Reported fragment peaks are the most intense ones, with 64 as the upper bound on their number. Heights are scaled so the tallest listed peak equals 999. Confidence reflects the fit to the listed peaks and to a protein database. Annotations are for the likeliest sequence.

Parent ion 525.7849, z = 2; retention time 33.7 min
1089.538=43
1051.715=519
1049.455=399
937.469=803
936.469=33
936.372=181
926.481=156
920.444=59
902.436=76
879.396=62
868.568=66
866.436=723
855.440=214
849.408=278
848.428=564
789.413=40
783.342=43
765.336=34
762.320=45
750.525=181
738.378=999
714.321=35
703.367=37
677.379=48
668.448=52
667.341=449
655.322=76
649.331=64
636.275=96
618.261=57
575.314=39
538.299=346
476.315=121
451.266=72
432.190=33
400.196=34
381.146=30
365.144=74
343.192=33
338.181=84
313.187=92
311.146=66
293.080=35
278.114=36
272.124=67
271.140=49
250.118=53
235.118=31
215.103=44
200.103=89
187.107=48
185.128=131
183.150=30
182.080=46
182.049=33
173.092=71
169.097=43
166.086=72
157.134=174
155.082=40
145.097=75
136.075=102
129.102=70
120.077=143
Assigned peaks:
y1 +Y 182.080
y2 +R 338.181
y3 +L 451.266
y4 +S 538.299
y5 +E 667.341
y6 +A 738.378
y7 +Q 866.436
y8 +A 937.469
b2 +IA 185.128
b3 +Q 313.187
y5-H2O 649.331
y7-H2O 848.428
y7-NH3 849.408
y8-NH3 920.444
a2 157.134
int(AQ) 200.103
int(AQA) 271.140
Imm-Y 136.075
Match: IAQAESLRY [0.99]
Modified residues: none
Molecular formula: C46H75N13O15
Error: +4.5 ppm
Cleavages seen: 8 of 8
Protein match: Small ribosomal subunit protein uS3 (RPS3, P23396)
Residues: 99-107
Residues the ladder does not order: none

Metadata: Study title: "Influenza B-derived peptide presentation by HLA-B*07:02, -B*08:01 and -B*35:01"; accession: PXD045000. Source species: Homo sapiens. Experimental condition: strain: C1R.B*35:01; material: B-lymphoblastoid cells; genotype: transfected with HLA-B*35:01; treatment: uninfected; extract: HLA class I peptides immunopurified with W6/32 antibody; fraction: pool 3. The peptides were analyzed without enzymatic digestion. Acquisition instrument: Q Exactive.